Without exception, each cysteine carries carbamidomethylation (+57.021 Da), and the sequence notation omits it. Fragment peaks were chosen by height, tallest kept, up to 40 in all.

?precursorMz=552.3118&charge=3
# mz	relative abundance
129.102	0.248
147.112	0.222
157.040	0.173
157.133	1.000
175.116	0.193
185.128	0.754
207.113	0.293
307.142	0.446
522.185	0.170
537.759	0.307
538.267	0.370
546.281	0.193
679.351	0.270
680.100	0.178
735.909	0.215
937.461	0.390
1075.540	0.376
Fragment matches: y1-H2O at 129.102; y1 at 147.112; a2 at 157.133; b2 at 185.128; y2 at 307.142; y9++ at 537.759; y12++ at 679.351; y13++ at 735.909; y8 at 937.461
First choice: LALALVHSESTLICK
ID confidence: probable, 90%
Share of listed intensity explained: 66%
Bond coverage: 6 of 14
From protein: Conserved oligomeric Golgi complex subunit 1 (cogc-1, G5EE66)
Residues: 483-497
Taxon: Caenorhabditis elegans

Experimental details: This sample is of Caenorhabditis elegans origin. Experimental condition: material: embryos; treatment: heat stress (26 °C); extract: GFP-Trap immunoprecipitation. Proteins were subjected to digestion with trypsin. The instrument in this experiment was Orbitrap Exploris 480; ions were fragmented by HCD.